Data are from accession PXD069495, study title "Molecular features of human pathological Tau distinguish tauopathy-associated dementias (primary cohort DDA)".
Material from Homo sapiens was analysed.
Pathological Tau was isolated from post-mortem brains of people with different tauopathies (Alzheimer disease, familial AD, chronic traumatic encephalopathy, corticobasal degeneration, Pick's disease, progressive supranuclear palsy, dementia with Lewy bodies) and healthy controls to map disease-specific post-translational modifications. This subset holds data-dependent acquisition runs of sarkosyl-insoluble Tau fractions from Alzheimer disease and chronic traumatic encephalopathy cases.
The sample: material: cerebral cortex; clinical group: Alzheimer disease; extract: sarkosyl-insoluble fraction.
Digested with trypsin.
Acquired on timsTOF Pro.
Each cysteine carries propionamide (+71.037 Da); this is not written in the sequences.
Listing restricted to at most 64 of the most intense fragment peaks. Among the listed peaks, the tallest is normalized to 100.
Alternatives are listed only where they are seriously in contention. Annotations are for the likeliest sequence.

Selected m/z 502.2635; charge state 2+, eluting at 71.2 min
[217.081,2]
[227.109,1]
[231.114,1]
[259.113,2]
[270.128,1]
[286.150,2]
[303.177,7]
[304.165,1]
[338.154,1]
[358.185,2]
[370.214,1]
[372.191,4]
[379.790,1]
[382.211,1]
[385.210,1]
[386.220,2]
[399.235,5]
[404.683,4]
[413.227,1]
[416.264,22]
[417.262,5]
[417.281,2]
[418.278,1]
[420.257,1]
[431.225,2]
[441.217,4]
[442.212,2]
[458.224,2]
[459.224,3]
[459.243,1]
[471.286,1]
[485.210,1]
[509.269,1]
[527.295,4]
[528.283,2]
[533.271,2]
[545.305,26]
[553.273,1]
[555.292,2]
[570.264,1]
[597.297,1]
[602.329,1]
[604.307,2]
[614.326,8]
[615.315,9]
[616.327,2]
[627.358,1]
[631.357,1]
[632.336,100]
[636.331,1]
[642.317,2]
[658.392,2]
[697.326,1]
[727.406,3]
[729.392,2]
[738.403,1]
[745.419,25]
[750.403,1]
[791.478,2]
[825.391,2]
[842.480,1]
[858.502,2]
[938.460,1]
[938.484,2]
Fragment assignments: 303.177 y2, 416.264 y3, 545.305 y4, 632.336 y5, 745.419 y6, 372.191 b3, 459.224 b4, 286.150 y2-NH3, 399.235 y3-NH3, 527.295 y4-H2O, 528.283 y4-NH3, 614.326 y5-H2O, 615.315 y5-NH3, 727.406 y6-H2O, 441.217 b4-H2O, 570.264 b5-H2O, 231.114 a2, 217.081 internal SE, 458.224 internal SELQ
Candidate: [Glu->pyro-Glu]-EFLSELQR [75%]